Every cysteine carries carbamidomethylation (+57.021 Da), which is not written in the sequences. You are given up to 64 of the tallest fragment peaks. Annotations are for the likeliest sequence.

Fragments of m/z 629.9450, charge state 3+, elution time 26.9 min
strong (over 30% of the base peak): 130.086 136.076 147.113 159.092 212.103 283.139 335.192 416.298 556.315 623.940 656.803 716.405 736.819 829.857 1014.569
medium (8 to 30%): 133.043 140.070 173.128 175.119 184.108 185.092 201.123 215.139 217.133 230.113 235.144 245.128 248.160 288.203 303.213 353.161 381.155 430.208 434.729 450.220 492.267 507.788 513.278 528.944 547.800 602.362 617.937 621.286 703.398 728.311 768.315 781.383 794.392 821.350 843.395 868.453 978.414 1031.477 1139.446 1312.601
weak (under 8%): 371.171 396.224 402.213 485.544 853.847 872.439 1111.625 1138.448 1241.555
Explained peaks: y1-NH3 = 130.086, immonium C(cam) = 133.043, immonium Y = 136.076, y1 = 147.113, b2-H2O = 212.103, b2 = 230.113, y2 = 248.160, y3 = 335.192, y7^2 = 434.729, y4 = 450.220, y10^2 = 621.286, p-H2O^3 = 623.940, y11^2 = 656.803, y12-NH3^2 = 728.311, y12^2 = 736.819, b12-H2O^2 = 768.315, y13-NH3^2 = 821.350, y13^2 = 829.857, y7 = 868.453, y10 = 1241.555, y11 = 1312.601
Possible peptides: {"QTWCAEEDRVYDSTK": "secure, 99%"}
Modified residues: only the fixed ones
Molecular formula: C79H118N22O30S
Error: +1.4 ppm
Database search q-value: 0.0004
Neutral mass: 1886.813 Da
Probably mixed in: FPGQLNADLRK, charge 2, m/z 629.85; its peaks: b2 = 245.128, y2 = 303.213, y3 = 416.298, b4 = 430.208, y5 = 602.362, y6 = 716.405, b8 = 843.395, y9 = 1014.569, y10 = 1111.625

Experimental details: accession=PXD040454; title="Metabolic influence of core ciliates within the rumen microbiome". The sample comes from Capra hircus. For digestion, trypsin was used. Tandem mass spectra were obtained on Q Exactive HF.